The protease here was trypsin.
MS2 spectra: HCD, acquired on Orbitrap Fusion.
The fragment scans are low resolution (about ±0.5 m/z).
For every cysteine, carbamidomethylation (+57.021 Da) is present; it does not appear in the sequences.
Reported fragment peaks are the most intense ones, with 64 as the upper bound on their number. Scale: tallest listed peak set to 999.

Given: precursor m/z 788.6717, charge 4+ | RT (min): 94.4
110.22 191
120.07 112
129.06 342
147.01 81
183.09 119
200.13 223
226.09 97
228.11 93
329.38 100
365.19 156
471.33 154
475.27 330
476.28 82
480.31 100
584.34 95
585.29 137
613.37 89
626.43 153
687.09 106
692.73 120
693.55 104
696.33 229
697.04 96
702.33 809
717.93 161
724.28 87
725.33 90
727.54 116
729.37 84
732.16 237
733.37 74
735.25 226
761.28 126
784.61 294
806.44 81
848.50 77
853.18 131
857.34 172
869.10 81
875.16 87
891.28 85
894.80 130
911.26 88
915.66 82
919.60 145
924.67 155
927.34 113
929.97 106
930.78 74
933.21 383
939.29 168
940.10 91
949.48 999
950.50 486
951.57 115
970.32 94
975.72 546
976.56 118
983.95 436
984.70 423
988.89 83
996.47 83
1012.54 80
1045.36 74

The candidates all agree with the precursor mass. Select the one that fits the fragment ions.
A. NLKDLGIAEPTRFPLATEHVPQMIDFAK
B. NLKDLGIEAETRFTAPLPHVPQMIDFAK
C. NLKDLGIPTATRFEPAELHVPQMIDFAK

A, NLKDLGIAEPTRFPLATEHVPQMIDFAK. b and y ions matched: 23 for A, 20 for B and 20 for C.

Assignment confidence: 0.99
Marked peaks:
mz,ion
147.01,y1
365.19,y3
183.09,y3^2
480.31,y4
724.28,y6
949.48,y8
475.27,y8^2
894.80,y24^3
933.21,y25^3
975.72,y26^3
228.11,b2
471.33,b4
584.34,b5
869.10,b16^2
919.60,b17^2
983.95,b18^2
702.33,b19^3
129.06,y1-H2O
200.13,a2 or y2-H2O
613.37,a6 or b17^3
120.07,Imm-F
950.50,y8 iso1